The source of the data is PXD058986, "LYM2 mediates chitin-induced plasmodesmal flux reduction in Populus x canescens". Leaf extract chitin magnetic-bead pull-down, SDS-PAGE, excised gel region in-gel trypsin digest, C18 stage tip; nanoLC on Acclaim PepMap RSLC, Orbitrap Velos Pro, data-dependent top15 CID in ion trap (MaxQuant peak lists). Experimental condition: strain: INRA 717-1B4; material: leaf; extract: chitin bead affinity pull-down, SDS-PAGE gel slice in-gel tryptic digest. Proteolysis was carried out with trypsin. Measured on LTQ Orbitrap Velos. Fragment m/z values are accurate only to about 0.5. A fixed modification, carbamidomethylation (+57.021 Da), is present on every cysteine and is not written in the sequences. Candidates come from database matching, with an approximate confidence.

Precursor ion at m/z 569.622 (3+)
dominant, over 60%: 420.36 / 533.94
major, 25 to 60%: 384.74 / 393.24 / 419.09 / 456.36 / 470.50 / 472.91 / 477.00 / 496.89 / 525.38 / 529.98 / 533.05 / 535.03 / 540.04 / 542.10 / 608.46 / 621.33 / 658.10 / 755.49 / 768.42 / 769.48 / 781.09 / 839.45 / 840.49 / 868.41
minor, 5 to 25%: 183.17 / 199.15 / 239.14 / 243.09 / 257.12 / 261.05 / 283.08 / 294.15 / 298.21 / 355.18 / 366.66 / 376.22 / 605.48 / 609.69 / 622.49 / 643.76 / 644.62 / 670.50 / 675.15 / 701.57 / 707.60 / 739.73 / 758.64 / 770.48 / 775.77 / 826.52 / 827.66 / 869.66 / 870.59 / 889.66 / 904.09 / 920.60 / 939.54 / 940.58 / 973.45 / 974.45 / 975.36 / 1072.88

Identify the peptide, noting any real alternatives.
LLHDEFLAM(ox)EVVM(ox)K
ID confidence: high

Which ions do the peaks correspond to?
a2 (199.15) | y2 (294.15) | y3-NH3 (376.22) | y6++ (384.74) | y3 (393.24) | y7++ (420.36) | b8++ (470.50) | y8++ (477.00) | b10++ (608.46) | y5 (621.33) | y5 13C (622.49) | b11++ (658.10) | b12++ (707.60) | b6 (755.49) | y6 (768.42) | y6 13C (769.48) | b13++ (781.09) | y7 (839.45) | y7 13C (840.49) | b7 (868.41) | b8 (939.54) | b8 13C (940.58)

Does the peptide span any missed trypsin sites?
None.

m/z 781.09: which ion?
m/z 781.09 represents b13++, namely the first 13 residues (LLHDEFLAMEVVM), charge 2+.

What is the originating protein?
Uncharacterized protein (POPTR_008G100600v4, A0ACC0SKU4, Populus trichocarpa), residues 2862 to 2875 (shared; other genes: 3).